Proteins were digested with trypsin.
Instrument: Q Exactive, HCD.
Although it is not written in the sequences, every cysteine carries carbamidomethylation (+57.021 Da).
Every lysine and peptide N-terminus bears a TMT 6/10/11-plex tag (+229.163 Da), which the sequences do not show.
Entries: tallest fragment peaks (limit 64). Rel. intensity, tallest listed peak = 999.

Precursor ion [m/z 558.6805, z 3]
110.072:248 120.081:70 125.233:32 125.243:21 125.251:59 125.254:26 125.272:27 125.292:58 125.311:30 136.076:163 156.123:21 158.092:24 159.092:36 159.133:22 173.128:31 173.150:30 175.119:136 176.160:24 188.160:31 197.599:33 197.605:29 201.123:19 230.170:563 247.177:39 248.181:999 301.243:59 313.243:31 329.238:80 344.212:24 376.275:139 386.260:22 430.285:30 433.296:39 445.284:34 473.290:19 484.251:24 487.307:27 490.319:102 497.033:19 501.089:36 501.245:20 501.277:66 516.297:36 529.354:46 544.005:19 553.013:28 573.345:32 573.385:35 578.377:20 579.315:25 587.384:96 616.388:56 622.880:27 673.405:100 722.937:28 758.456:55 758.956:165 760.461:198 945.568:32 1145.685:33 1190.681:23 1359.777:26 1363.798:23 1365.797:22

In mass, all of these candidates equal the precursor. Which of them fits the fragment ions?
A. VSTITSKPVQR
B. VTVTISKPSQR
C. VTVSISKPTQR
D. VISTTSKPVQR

Candidate C, VTVSISKPTQR. Tally of matched b and y ions: 3 for A, 8 for B, 13 for C and 6 for D.

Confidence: firm
Marked peaks: 175.119 is y(1)+ +R | 501.277 is y(4)+ +PTQ | 945.568 is y(6)+ +SK | 473.290 is y(6)++ | 1145.685 is y(8)+ +SI | 573.345 is y(8)++ | 622.880 is y(9)++ +V | 673.405 is y(10)++ +T | 329.238 is b(1)+ +V | 430.285 is b(2)+ +T | 529.354 is b(3)+ +V | 616.388 is b(4)+ +S | 587.384 is b(7)++ +ISK | 158.092 is y(1)-NH3+ | 484.251 is y(4)-NH3+ | 578.377 is b(7)-H2O++ | 301.243 is a(1)+ | 230.170 is cleaved tag